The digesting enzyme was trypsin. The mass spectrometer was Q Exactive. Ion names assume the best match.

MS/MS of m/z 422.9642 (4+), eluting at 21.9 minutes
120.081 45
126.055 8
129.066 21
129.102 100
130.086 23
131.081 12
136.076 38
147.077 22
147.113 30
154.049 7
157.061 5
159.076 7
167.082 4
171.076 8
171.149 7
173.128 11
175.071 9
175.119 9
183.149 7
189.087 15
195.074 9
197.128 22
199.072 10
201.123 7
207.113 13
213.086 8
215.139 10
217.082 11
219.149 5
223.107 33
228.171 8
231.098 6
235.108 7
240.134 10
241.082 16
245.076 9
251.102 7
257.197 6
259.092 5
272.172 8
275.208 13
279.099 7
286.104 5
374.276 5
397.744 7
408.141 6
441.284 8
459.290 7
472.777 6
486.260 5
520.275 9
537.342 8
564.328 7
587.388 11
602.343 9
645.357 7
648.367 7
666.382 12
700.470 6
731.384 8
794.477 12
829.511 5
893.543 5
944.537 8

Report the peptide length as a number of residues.
14 residues in total.

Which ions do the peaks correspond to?
imm F 120.081; y(1)-H2O 129.102; y(1)-NH3 130.086; imm Y 136.076; a(2) 147.077; y(1) 147.113; b(2)-H2O 157.061; b(2) 175.071; y(2)-H2O 257.197; y(2) 275.208; b(3)-H2O 286.104; y(3) 374.276; y(6)^2 397.744; int(VKEY) 520.275; y(4) 537.342; y(9)^2 564.328; y(5)-H2O 648.367; y(5) 666.382; y(6) 794.477; y(7) 893.543

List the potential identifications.
SSEEESFVKEYVKK (prob. 99%)

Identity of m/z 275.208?
Peak m/z 275.208 -> y(2): the last 2 residues (KK), charge 1+.

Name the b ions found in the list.
b2.